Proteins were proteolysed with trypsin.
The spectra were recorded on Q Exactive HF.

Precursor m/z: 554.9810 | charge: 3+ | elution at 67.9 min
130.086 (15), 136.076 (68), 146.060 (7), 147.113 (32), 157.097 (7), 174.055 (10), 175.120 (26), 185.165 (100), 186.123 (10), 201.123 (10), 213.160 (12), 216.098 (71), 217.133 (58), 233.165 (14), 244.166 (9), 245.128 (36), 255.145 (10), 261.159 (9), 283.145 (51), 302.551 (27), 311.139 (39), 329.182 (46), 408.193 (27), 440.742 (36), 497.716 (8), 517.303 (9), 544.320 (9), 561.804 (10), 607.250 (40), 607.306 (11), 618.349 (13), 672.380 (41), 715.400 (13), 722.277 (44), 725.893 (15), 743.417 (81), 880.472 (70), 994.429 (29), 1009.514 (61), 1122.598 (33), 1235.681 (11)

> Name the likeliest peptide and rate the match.
LVSQLLEHAQAQVAR
Probability: 99%

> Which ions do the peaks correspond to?
185.165: a2
743.417: y7
216.098: internal-SQ
880.472: y8
1009.514: y9
329.182: internal-SQL
672.380: y6
440.742: y8^2+
1122.598: y10
175.120: y1
725.893: y13^2+
618.349: y11^2+
213.160: b2
1235.681: y11
561.804: y10^2+
544.320: y5

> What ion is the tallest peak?
m/z 185.165 = a2; the first 2 residues (LV), charge 1+, minus CO.

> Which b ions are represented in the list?
b2.

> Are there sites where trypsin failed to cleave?
Zero missed sites.